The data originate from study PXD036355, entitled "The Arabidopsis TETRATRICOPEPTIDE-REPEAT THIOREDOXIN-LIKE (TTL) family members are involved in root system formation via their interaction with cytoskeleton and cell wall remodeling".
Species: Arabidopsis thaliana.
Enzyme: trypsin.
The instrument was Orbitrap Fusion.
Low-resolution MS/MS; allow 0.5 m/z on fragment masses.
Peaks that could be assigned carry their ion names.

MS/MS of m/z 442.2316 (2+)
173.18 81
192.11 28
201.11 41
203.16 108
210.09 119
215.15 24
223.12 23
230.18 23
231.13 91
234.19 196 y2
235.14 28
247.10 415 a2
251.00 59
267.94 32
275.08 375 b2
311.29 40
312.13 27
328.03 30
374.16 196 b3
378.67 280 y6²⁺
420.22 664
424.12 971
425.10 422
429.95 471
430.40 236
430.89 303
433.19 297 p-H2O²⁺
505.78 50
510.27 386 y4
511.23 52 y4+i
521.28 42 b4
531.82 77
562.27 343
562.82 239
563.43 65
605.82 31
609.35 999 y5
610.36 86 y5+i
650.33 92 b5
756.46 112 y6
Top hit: (+26.02)-TFVFESK
Match confidence: moderate, 80%
Measured neutral mass: 882.449 Da